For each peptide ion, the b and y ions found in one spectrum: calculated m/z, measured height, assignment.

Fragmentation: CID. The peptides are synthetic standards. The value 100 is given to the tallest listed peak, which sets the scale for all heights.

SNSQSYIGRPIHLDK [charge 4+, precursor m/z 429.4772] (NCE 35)
147.113; 1% y1+
188.116; 1% y3++
202.082; 18% b2+
209.127; 1% y5+++
241.478; 1% y6+++
256.645; 1% y4++
262.140; 1% y2+
289.114; 4% b3+
293.512; 1% y7+++
312.519; 2% y8+++
350.214; 5% y9+++
361.713; 1% y6++
375.224; 16% y3+
404.568; 9% y10+++
433.579; 4% y11+++
439.764; 1% y7++
447.562; 1% b12+++
468.275; 34% y8++
476.265; 11% y12+++
485.256; 1% b13+++
497.241; 1% b9++
504.205; 2% b5+
505.276; 100% y13+++
512.283; 1% y4+
523.599; 2% b14+++
524.817; 52% y9++
543.290; 4% y14+++
545.767; 1% b10++
602.309; 1% b11++
606.348; 8% y10++
625.367; 1% y5+
649.864; 33% y11++
667.268; 2% b6+
713.894; 1% y12++
722.420; 1% y6+

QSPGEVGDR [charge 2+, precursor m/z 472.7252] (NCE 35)
175.119; 13% y1+
216.098; 13% b2+
223.622; 3% y4++
288.143; 3% y5++
290.146; 4% y2+
313.151; 3% b3+
347.167; 27% y3+
365.180; 100% y7++
370.172; 8% b4+
408.696; 22% y8++
446.236; 53% y4+
575.278; 25% y5+
598.283; 2% b6+
632.300; 8% y6+
655.305; 1% b7+
729.353; 27% y7+
770.332; 8% b8+
816.385; 3% y8+

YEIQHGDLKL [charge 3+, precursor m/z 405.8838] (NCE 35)
132.102; 3% y1+
187.144; 1% y3++
260.197; 2% y2+
273.168; 1% y5++
293.113; 33% b2+
336.161; 4% b5++
341.698; 7% y6++
364.672; 1% b6++
373.281; 13% y3+
405.727; 1% y7++
406.197; 1% b3+
422.185; 4% b7++
462.269; 100% y8++
478.727; 1% b8++
488.308; 1% y4+
526.790; 24% y9++
534.256; 2% b4+
542.775; 9% b9++
545.329; 5% y5+
671.315; 1% b5+
682.388; 6% y6+
728.336; 1% b6+
810.447; 1% y7+
843.363; 1% b7+
923.531; 1% y8+
956.447; 2% b8+

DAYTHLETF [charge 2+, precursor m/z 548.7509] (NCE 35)
166.086; 40% y1+
187.071; 7% b2+
267.134; 69% y2+
323.663; 1% y5++
350.135; 7% b3+
351.166; 3% b6++
374.187; 1% y6++
396.177; 4% y3+
415.688; 5% b7++
451.182; 5% b4+
455.719; 19% y7++
466.211; 90% b8++
491.237; 13% y8++
509.261; 10% y4+
588.241; 4% b5+
646.320; 6% y5+
701.325; 7% b6+
747.367; 15% y6+
830.368; 100% b7+
910.430; 20% y7+
931.416; 99% b8+

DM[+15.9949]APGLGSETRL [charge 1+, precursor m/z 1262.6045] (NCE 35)
389.251; 4% y3+
488.181; 1% b5+
518.293; 1% y4+
601.265; 1% b6+
605.325; 1% y5+
658.286; 1% b7+
662.347; 1% y6+
745.319; 1% b8+
775.431; 1% y7+
832.452; 1% y8+
874.361; 1% b9+
929.505; 7% y9+
975.409; 1% b10+
1000.542; 8% y10+
1131.510; 4% b11+
1147.578; 100% y11+

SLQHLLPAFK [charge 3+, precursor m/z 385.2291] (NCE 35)
147.113; 1% y1+
147.594; 1% y2++
183.113; 1% y3++
201.123; 16% b2+
231.639; 27% y4++
233.624; 1% b4++
288.181; 1% y5++
290.166; 2% b5++
294.181; 1% y2+
329.182; 4% b3+
344.723; 8% y6++
346.708; 66% b6++
365.218; 3% y3+
395.235; 1% b7++
413.253; 5% y7++
430.753; 1% b8++
462.271; 100% y4+
466.241; 2% b4+
477.282; 91% y8++
504.287; 1% b9++
533.824; 4% y9++
575.355; 2% y5+
579.325; 9% b5+
688.439; 2% y6+
692.409; 10% b6+
825.498; 1% y7+
860.499; 1% b8+

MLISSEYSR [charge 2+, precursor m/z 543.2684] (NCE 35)
175.119; 3% y1+
245.132; 48% b2+
262.151; 3% y2+
321.148; 1% y5++
358.216; 23% b3+
364.664; 1% y6++
421.206; 11% y7++
425.214; 9% y3+
445.248; 9% b4+
477.748; 3% y8++
532.280; 3% b5+
554.257; 9% y4+
641.289; 21% y5+
661.323; 4% b6+
728.321; 85% y6+
824.386; 2% b7+
841.405; 100% y7+
911.418; 4% b8+
954.489; 7% y8+

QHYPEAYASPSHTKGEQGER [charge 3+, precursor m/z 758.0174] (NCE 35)
245.124; 1% y4++
263.624; 1% b4++
266.125; 10% b2+
304.162; 1% y2+
328.145; 1% b5++
338.156; 1% y6++
361.183; 3% y3+
402.204; 4% y7++
429.188; 32% b3+
445.196; 1% b7++
452.728; 9% y8++
489.242; 23% y4+
521.257; 15% y9++
524.230; 3% b9++
526.241; 2% b4+
564.773; 3% y10++
572.757; 1% b10++
613.300; 50% y11++
616.273; 7% b11++
618.284; 3% y5+
656.816; 38% y12++
675.306; 60% y6+
692.334; 81% y13++
726.321; 71% b6+
735.326; 10% b13++
773.866; 92% y14++
799.373; 3% b14++
803.401; 21% y7+
809.384; 100% y15++
827.884; 1% b15++
873.906; 41% y16++
889.384; 8% b7+
904.448; 34% y8+
956.435; 6% b17++
960.421; 2% b8+
1041.507; 22% y9+
1047.453; 1% b9+
1128.539; 3% y10+
1144.506; 6% b10+
1225.592; 12% y11+
1231.538; 2% b11+
1312.624; 3% y12+
1368.597; 2% b12+
1383.661; 1% y13+
1546.724; 1% y14+

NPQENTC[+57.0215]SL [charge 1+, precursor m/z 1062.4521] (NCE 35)
340.162; 6% b3+
379.165; 3% y3+
469.204; 29% b4+
480.212; 2% y4+
583.247; 23% b5+
594.255; 10% y5+
684.295; 40% b6+
723.298; 18% y6+
844.325; 39% b7+
851.356; 38% y7+
931.357; 40% b8+
948.409; 100% y8+

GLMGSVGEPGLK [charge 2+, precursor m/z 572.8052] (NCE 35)
171.113; 1% b2+
260.197; 1% y2+
302.153; 6% b3+
317.218; 1% y3+
350.205; 1% y7++
359.175; 5% b4+
393.721; 1% y8++
414.271; 50% y4+
422.232; 1% y9++
446.207; 13% b5+
487.752; 87% y10++
543.314; 21% y5+
544.294; 10% y11++
545.275; 48% b6+
600.335; 100% y6+
602.297; 10% b7+
699.404; 28% y7+
731.339; 29% b8+
786.436; 17% y8+
828.392; 1% b9+
843.457; 45% y9+
885.413; 2% b10+
974.498; 11% y10+
998.498; 9% b11+